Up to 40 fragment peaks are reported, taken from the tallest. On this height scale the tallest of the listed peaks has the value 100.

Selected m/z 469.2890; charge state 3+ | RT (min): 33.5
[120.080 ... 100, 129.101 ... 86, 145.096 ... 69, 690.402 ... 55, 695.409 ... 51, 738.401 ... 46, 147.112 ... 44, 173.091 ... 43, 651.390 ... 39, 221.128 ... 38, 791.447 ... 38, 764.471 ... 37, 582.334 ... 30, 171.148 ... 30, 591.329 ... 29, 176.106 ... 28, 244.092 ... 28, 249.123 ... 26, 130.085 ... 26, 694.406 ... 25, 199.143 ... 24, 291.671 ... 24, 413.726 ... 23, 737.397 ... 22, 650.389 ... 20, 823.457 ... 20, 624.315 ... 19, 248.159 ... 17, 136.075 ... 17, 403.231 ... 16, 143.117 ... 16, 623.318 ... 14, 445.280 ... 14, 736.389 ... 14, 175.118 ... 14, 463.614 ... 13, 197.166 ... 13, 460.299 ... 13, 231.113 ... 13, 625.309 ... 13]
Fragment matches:
y1	147.11
y4	445.28
y5	582.33
y5^2+	291.67
y1-H2O	129.10
y1-NH3	130.09
b6-NH3	694.41
p-NH3^3+	463.61
Best hit: KIDQLILHGIQK
Assignment confidence: probable
Runners-up: none found
Modifications: none
Monoisotopic mass: 1404.8453 Da
Intensity explained: 22%
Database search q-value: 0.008
Source protein: Choline/carnitine acyltransferase domain-containing protein (cpt-6, Q23066)
Residues: 293-304
Protein's organism: Caenorhabditis elegans

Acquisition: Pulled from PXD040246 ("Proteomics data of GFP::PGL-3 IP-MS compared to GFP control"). Taxonomy: Caenorhabditis elegans. Immunoprecipitation-mass spectrometry was used to identify protein components of PGL granules in heat-stressed Caenorhabditis elegans embryos. GFP::PGL-3 was pulled down with GFP-Trap beads from extracts of embryos grown at 26 °C and compared with a GFP-only control pull-down. Conditions of this sample: material: embryos; treatment: heat stress (26 °C); extract: GFP-Trap immunoprecipitation. Proteolytic enzyme: trypsin. Spectra were recorded on Orbitrap Exploris 480 using HCD fragmentation.